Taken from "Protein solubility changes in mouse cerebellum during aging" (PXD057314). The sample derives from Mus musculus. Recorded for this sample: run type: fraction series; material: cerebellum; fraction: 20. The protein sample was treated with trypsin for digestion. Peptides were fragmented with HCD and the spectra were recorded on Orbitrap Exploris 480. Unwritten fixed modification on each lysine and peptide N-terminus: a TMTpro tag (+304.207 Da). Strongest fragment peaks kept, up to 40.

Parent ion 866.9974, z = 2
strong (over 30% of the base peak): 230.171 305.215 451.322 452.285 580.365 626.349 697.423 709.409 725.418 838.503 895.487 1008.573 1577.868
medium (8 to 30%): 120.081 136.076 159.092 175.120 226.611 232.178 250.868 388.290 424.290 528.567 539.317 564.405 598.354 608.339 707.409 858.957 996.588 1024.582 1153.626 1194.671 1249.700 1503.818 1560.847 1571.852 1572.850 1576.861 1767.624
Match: FSSVLWEEK, 99%
Modifications: only the fixed ones
Molecular formula: C69[13C]14H127N13[15N]4O22
Error: +6.3 ppm
Bond coverage: 8 of 8
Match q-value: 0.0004
Taxon: Mus musculus
Order taken from the database: none
Fragment matches: y1 at 451.32; y2 at 580.37; y3 at 709.41; y4 at 895.49; y5 at 1008.57; y7 at 1194.67; b1 at 452.29; b2 at 539.32; b3 at 626.35; b4 at 725.42; b5 at 838.50; b6 at 1024.58; b7 at 1153.63; b3-H2O at 608.34; b4-H2O at 707.41; a1 at 424.29; a3 at 598.35; a4 at 697.42; a6 at 996.59; F immonium at 120.08; W immonium at 159.09; intact tag at 305.22